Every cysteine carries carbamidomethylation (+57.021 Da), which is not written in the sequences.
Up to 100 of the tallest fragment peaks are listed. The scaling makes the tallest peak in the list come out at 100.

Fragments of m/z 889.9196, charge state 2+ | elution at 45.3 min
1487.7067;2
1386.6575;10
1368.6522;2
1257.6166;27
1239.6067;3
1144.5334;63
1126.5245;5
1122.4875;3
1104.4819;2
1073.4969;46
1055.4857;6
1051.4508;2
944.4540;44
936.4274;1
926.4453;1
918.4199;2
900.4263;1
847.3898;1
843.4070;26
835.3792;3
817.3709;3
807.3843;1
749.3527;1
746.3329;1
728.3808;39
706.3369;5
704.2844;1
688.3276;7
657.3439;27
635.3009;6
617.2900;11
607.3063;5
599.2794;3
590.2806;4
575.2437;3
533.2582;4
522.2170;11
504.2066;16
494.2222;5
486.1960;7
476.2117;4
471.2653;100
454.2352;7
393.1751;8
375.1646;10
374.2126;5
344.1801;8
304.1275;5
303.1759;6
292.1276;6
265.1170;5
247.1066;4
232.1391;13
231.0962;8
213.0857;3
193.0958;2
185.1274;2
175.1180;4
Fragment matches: y1 175.1180, int(LA) 185.1274, int(TE-H2O) 213.0857, int(TE) 231.0962, y2 232.1391, int(YT-H2O) 247.1066, int(YT) 265.1170, b3 292.1276, y3 303.1759, int(TEL) 344.1801, y4 374.2126, b4-H2O 375.1646, b4 393.1751, y5-NH3 454.2352, y5 471.2653, a5 494.2222, b5-H2O 504.2066, b5 522.2170, a6 607.3063, b6-H2O 617.2900, b6 635.3009, y6 657.3439, b7-H2O 688.3276, b7 706.3369, y7 728.3808, a8 807.3843, b8-H2O 817.3709, b8 835.3792, y8 843.4070, b9-H2O 918.4199, y9-H2O 926.4453, b9 936.4274, y9 944.4540, b10 1051.4508, y10-H2O 1055.4857, y10 1073.4969, b11-H2O 1104.4819, b11 1122.4875, y11-H2O 1126.5245, y11 1144.5334, y12-H2O 1239.6067, y12 1257.6166, y13-H2O 1368.6522, y13 1386.6575, y14 1487.7067
Match: AGYTELAETDAWPAAGR - 99%
Chemical formula: C78H115N21O27
Mass error: -1.4 ppm
Matched intensity: 94%
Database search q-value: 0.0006
From protein: Probable M18 family aminopeptidase 2 (apeB, I7FLC6)
Location: 32-48
Species: Mycolicibacterium smegmatis
Measured neutral mass: 1777.825 Da
Residues whose order the peaks leave open: A1-Y3

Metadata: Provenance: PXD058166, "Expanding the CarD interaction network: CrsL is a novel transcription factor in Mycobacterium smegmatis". The material is from Mycolicibacterium smegmatis. Conditions of this sample: material: cells; genotype: ApeB-FLAG; treatment: anhydrotetracycline induction; dose: 10 ng/mL anhydrotetracycline; time: stationary phase (24 h); medium: Middlebrook 7H9 with 0.2% glycerol and 0.05% Tween 80; extract: anti-FLAG immunoprecipitation eluate. The enzyme used for digestion was trypsin. Acquisition: HCD on Orbitrap Fusion Lumos.